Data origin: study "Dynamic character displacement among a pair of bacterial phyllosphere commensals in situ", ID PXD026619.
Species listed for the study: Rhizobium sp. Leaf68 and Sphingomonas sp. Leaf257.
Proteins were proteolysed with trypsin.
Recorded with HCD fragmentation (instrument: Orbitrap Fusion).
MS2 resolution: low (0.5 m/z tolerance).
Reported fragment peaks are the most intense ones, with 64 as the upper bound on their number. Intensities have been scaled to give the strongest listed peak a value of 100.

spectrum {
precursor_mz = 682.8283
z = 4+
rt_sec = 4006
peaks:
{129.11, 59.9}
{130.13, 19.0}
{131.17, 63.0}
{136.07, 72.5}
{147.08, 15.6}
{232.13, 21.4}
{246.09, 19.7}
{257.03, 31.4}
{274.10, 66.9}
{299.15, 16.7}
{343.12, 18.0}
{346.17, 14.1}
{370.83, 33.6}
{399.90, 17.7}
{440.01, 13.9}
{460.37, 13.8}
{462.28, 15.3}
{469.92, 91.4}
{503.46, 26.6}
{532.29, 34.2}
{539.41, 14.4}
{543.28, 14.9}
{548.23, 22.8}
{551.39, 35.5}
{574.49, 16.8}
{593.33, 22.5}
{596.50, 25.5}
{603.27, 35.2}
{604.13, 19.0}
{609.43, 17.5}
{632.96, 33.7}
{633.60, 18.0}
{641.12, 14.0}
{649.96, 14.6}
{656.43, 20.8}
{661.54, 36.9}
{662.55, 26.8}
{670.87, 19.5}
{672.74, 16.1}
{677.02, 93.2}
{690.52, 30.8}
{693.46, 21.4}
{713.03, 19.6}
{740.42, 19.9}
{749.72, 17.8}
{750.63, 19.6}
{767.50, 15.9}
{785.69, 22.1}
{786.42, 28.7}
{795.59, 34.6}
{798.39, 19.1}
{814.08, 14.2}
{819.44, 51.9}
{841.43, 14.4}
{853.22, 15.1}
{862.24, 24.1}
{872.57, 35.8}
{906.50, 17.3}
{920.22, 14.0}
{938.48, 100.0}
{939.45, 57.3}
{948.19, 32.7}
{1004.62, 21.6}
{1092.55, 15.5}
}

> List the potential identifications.
IC[+57.0215]VGYKLGDETLDYYPTHAADQAK (very high)

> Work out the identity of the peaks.
129.11 y1-H2O, 136.07 Imm-Y, 147.08 y1, 246.09 a2, 274.10 b2, 346.17 y3, 370.83 y7++, 469.92 y9++, 532.29 y5, 551.39 y10++, 593.33 b5, 603.27 y6, 690.52 y12++, 713.03 y19+++, 740.42 y7, 819.44 y22+++, 841.43 y8, 862.24 y15++, 872.57 y23+++, 938.48 y9, 939.45 y9 13C, 948.19 y17++, 1004.62 y18++

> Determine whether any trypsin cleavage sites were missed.
1, namely after K6.